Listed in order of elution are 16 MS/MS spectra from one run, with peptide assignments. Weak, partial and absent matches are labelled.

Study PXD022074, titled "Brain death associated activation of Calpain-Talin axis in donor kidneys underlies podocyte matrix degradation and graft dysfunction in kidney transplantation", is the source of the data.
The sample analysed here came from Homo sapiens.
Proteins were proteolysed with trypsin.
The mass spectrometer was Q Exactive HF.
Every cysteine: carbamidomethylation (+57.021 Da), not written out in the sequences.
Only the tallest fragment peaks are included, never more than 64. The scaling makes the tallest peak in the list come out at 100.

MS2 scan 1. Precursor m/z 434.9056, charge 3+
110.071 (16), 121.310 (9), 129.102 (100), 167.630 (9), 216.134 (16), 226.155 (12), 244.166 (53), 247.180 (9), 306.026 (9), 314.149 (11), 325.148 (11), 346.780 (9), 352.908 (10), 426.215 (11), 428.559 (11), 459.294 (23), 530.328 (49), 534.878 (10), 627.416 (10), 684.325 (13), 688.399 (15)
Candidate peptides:
  KVDGGGTSAASKPK | good
Peak identities: y2 = 244.166; y4 = 459.294; y5 = 530.328; y7 = 688.399; y1-18 = 129.102; y2-18 = 226.155; b8-18 = 684.325

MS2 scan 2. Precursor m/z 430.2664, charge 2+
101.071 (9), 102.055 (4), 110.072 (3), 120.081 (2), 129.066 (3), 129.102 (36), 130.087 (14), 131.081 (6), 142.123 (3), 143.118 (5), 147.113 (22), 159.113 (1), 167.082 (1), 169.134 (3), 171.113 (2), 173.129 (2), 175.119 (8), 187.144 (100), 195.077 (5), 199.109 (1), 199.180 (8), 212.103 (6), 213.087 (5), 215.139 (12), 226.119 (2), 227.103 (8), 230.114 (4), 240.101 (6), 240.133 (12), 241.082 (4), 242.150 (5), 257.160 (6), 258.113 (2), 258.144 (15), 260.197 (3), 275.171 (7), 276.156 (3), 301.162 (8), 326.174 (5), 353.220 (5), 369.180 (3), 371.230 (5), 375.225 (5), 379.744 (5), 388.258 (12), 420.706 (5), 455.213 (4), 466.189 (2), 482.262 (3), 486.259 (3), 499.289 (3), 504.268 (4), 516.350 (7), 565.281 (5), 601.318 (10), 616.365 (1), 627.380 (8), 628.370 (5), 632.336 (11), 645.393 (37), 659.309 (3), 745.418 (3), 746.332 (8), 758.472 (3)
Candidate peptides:
  TIEKLQK | firm
Peak identities: y1 = 147.113; y2 = 275.171; y3 = 388.258; y4 = 516.350; y5 = 645.393; y6 = 758.472; y6(2+) = 379.744; b2 = 215.139; y1-18 = 129.102; y1-17 = 130.087; y2-18 = 257.160; y2-17 = 258.144; y3-17 = 371.230; y5-18 = 627.380; y5-17 = 628.370; b3-18 = 326.174; a2 = 187.144; LQ internal = 242.150; EKLQ internal = 499.289; imm. Q = 101.071; imm. E = 102.055

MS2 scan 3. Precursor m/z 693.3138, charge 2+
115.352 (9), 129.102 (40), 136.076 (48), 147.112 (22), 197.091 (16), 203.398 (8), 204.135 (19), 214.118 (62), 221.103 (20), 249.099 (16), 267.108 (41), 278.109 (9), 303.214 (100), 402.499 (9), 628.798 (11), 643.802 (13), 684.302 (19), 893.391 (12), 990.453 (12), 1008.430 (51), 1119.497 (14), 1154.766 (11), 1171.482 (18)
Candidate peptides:
  EHEEAENITEGK | good
Peak identities: y1 = 147.112; y2 = 204.135; y10 = 1119.497; y11(2+) = 628.798; b2 = 267.108; y1-18 = 129.102; b2-18 = 249.099; precursor-18(2+) = 684.302

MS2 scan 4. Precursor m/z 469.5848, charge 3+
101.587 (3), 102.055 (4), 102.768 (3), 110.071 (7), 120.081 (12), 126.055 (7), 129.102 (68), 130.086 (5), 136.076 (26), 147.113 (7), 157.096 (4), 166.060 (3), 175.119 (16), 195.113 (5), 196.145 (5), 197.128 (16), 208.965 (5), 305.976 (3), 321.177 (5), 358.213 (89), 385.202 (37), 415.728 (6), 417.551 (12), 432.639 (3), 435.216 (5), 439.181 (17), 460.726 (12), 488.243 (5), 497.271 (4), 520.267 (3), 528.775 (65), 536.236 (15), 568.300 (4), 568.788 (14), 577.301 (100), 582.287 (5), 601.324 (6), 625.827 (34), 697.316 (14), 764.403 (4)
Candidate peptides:
  GVPPPEDLRSPSR | good
Peak identities: y1 = 175.119; y6(2+) = 358.213; y7(2+) = 415.728; y9(2+) = 528.775; y10(3+) = 385.202; y11(2+) = 625.827; b2 = 157.096; b6 = 577.301; y9-17(2+) = 520.267; y10-18(2+) = 568.300; y10-17(2+) = 568.788; a2 = 129.102; PP internal = 195.113; VP internal = 197.128; PPED internal = 439.181; PPPED internal = 536.236; imm. E = 102.055
Probably co-isolated: QLDFNSSK, charge 2, m/z 469.73; its peaks: y1 = 147.113; y3 = 321.177; y4 = 435.216; y5 = 582.287; y6 = 697.316

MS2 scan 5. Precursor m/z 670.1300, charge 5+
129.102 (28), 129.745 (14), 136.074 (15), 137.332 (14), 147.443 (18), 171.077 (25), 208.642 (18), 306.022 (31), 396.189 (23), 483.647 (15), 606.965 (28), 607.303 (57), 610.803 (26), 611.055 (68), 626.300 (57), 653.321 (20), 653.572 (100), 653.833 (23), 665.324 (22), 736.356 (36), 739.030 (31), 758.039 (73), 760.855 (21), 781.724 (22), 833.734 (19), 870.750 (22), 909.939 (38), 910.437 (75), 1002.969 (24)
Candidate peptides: no peptide assigned

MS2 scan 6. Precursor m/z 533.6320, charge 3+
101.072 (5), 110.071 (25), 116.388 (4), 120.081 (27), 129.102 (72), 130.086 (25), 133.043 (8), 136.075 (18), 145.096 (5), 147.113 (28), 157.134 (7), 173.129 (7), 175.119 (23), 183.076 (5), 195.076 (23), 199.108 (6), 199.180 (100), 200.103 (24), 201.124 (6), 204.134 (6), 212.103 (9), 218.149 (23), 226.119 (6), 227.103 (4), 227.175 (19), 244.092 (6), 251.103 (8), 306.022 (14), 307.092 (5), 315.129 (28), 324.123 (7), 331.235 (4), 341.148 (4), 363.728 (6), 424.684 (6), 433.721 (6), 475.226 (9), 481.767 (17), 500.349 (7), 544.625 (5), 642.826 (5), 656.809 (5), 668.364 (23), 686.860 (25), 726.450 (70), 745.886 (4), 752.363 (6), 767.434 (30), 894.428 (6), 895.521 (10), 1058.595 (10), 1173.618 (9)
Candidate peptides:
  LIAQDYKVSYSLAK | firm
Peak identities: y1 = 147.113; y2 = 218.149; y3 = 331.235; y6 = 668.364; y7 = 767.434; y8 = 895.521; y9 = 1058.595; y10 = 1173.618; y12(2+) = 686.860; b2 = 227.175; y1-18 = 129.102; y1-17 = 130.086; y2-17 = 201.124; y11-17(2+) = 642.826; a2 = 199.180; AQ internal = 200.103; QD internal = 244.092; SY internal = 251.103; AQD internal = 315.129; imm. Q = 101.072; imm. Y = 136.075

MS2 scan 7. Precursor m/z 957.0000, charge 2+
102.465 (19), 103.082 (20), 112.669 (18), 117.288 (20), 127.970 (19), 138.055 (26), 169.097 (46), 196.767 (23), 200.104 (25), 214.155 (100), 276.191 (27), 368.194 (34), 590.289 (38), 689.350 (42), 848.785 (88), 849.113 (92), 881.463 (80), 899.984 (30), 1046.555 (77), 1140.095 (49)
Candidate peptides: no reliable match

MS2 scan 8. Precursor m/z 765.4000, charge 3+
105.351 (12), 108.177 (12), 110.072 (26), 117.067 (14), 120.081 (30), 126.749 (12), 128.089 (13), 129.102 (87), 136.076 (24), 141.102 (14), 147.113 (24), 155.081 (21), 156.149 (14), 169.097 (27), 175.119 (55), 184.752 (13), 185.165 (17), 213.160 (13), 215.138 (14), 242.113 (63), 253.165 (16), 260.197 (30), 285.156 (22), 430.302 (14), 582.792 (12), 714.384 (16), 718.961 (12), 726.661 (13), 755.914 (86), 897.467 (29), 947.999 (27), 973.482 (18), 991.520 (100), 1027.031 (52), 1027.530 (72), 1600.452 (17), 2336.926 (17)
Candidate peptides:
  SGPASTFNDRVFASELNAGIIK | good
Peak identities: y1 = 147.113; y2 = 260.197; y4 = 430.302; y16(2+) = 897.467; y17(2+) = 947.999; y18(2+) = 991.520; y19(2+) = 1027.031; b3 = 242.113; y1-18 = 129.102; a2 = 117.067; imm. F = 120.081; y19(2+) 13C = 1027.530

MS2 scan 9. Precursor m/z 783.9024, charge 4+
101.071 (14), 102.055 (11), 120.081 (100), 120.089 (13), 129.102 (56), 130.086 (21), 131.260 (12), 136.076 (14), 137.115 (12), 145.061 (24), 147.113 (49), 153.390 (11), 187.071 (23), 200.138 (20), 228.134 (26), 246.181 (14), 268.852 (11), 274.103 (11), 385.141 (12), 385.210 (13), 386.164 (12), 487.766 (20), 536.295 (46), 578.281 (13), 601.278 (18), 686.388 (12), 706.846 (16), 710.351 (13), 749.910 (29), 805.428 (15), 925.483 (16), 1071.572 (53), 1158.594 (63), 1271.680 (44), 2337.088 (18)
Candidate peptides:
  SGEGMGIRLDNASAFQGAVISPHYDSLLVK | good
Peak identities: y1 = 147.113; y2 = 246.181; y8(2+) = 487.766; y9 = 1071.572; y9(2+) = 536.295; y10 = 1158.594; y11 = 1271.680; y14(2+) = 749.910; b2 = 145.061; b3 = 274.103; b12(2+) = 601.278; y1-18 = 129.102; y1-17 = 130.086; y15-17(2+) = 805.428; GE internal = 187.071; GAV internal = 228.134; imm. Q = 101.071; imm. E = 102.055; imm. F = 120.081; imm. Y = 136.076

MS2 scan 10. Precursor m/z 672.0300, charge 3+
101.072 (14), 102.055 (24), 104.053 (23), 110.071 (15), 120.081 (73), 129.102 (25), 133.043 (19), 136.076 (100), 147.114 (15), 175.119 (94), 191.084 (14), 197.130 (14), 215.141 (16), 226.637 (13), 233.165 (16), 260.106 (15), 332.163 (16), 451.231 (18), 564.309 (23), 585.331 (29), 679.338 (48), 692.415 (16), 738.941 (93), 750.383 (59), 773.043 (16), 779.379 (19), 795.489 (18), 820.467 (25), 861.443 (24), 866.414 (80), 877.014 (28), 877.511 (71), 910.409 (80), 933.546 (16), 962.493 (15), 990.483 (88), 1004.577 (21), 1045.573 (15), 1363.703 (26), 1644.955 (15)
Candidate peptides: not identified
Seems to contain ions of: VTRVEFEELCADLFER, charge 3, m/z 671.66; its peaks: y1 = 175.119; y3 = 451.231; y5 = 679.338; y6 = 750.383; b7 = 861.443; y7 = 910.409; b8 = 990.483

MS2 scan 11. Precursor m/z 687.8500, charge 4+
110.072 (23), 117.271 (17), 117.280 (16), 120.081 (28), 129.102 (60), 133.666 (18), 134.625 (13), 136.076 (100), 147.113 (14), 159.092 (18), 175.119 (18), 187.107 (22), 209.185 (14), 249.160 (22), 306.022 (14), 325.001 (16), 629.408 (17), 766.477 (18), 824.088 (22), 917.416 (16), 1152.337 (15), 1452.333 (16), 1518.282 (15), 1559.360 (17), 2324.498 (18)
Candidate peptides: unknown

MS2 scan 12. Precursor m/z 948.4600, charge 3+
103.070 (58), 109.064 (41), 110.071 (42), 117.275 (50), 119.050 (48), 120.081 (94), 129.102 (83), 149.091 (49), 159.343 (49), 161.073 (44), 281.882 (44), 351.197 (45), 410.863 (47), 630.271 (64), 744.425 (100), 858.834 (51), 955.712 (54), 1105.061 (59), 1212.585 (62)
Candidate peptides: unassigned

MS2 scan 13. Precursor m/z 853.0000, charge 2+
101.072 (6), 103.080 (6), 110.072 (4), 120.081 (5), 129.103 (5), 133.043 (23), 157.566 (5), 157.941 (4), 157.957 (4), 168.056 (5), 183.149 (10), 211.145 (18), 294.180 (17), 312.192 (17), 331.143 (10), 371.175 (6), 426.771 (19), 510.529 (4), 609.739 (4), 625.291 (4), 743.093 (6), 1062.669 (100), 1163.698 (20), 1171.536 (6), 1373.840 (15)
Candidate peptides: unknown

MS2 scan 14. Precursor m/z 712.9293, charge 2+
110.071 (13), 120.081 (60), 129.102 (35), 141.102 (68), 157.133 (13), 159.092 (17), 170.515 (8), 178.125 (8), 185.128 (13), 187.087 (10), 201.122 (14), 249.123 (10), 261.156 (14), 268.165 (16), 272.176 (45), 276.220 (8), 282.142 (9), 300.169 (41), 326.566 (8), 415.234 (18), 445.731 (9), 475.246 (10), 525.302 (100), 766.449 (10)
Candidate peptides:
  ALTFLLLQPPSPK | fair
Peak identities: y5 = 525.302; y7 = 766.449; b2 = 185.128; y1-18 = 129.102; b3-18 = 268.165; b4-18 = 415.234; a2 = 157.133; TF internal = 249.123; PPS internal = 282.142; imm. F = 120.081

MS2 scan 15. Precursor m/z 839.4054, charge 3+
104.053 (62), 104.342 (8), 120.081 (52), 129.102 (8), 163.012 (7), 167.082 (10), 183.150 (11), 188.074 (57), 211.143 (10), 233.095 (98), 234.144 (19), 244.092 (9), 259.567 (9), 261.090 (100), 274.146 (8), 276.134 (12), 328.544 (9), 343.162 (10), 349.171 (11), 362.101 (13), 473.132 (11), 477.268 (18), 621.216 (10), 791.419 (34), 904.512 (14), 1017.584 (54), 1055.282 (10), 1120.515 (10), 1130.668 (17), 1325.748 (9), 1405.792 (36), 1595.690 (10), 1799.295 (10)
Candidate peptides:
  MEMDDFNEVFQILLNTVKDSK | good
Peak identities: y2 = 234.144; y3 = 349.171; y4 = 477.268; y7 = 791.419; y8 = 904.512; y9 = 1017.584; y10 = 1130.668; y12 = 1405.792; b2 = 261.090; y1-18 = 129.102; b13-17 = 1595.690; a2 = 233.095; NE internal = 244.092; FQ internal = 276.134; NEV internal = 343.162; MDD internal = 362.101; imm. M = 104.053; imm. F = 120.081

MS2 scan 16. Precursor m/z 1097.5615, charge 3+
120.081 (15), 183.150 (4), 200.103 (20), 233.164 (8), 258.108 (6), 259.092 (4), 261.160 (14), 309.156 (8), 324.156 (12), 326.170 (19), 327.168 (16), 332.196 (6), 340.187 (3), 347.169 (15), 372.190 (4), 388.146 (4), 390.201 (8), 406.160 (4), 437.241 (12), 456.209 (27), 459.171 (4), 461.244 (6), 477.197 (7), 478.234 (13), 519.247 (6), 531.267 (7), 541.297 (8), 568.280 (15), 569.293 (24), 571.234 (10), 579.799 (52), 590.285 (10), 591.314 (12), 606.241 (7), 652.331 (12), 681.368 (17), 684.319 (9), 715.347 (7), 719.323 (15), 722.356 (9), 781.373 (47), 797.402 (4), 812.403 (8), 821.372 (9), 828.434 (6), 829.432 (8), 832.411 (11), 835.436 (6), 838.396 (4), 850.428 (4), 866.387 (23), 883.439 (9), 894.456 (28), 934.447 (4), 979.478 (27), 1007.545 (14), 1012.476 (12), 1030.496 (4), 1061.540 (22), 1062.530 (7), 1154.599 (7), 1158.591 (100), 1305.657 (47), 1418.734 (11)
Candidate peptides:
  LFAEEEFLPLDPTQELIFPPELMIMAEK | firm
Peak identities: y4 = 478.234; y5 = 591.314; y6 = 722.356; y7 = 835.436; y9 = 1061.540; y9(2+) = 531.267; y10 = 1158.591; y10(2+) = 579.799; y11 = 1305.657; y12 = 1418.734; b2 = 261.160; b3 = 332.196; b4 = 461.244; b5 = 590.285; b6 = 719.323; b7 = 866.387; b8 = 979.478; a2 = 233.164; a7 = 838.396; QE internal = 258.108; EE internal = 259.092; PTQ-18 internal = 309.156; PPE internal = 324.156; PLD internal = 326.170; PTQ internal = 327.168; PEL internal = 340.187; EFL-18 internal = 372.190; EFL internal = 390.201; EEF internal = 406.160; PPEL internal = 437.241; PTQE internal = 456.209; AEEE internal = 459.171; FAEE internal = 477.197; EEFL internal = 519.247; PPELM internal = 568.280; PTQEL internal = 569.293; PLDPTQ internal = 652.331; PPELMI internal = 681.368; PELMIM internal = 715.347; imm. F = 120.081